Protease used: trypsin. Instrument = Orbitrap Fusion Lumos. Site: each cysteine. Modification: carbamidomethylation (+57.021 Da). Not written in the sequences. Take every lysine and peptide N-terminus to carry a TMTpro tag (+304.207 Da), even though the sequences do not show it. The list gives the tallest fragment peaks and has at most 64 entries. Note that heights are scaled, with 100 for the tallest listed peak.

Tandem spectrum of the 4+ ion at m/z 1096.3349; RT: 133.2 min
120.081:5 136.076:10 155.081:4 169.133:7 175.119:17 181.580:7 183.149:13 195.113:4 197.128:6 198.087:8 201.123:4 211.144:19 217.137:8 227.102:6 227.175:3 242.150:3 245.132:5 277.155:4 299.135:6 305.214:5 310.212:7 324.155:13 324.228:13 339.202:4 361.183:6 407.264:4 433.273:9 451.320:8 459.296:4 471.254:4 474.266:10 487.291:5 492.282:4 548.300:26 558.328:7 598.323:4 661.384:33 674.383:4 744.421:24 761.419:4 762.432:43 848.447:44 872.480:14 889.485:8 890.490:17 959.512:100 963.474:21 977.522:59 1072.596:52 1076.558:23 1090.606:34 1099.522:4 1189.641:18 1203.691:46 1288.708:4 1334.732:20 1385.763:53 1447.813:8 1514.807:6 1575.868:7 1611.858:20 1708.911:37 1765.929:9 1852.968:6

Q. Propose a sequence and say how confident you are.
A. QDLTQSLIMIQPILYAYSFSGPPEPVLLDSSSILADR (confidence 99%)

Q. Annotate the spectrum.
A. imm F at 120.08; imm Y at 136.08; int GP at 155.08; int PV-CO at 169.13; y1 at 175.12; int PI-CO at 183.15; int PP at 195.11; int PV at 197.13; int SL at 201.12; int PI at 211.14; int IM-CO at 217.14; int PE at 227.10; int LI at 227.18; int IQ at 242.15; int IM at 245.13; int LY at 277.16; whole tag at 305.21; int PVL at 310.21; int PPE at 324.16; int PIL at 324.23; int IQP at 339.20; y3 at 361.18; b1 at 433.27; y4 at 474.27; int PILY at 487.29; b2 at 548.30; int PILYA at 558.33; b3 at 661.38; y6 at 674.38; b4-H2O at 744.42; y7 at 761.42; b4 at 762.43; y8 at 848.45; b5-H2O at 872.48; b5 at 890.49; b6-H2O at 959.51; y9 at 963.47; b6 at 977.52; b7-H2O at 1072.60; y10 at 1076.56; b7 at 1090.61; y11 at 1189.64; b8 at 1203.69; y12 at 1288.71; b9 at 1334.73; y13 at 1385.76; b10 at 1447.81; y14 at 1514.81; b11 at 1575.87; y15 at 1611.86; y16 at 1708.91; y17 at 1765.93; y18 at 1852.97

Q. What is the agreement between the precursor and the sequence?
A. The error is +0.3 ppm, given a calculated m/z of 1096.3346.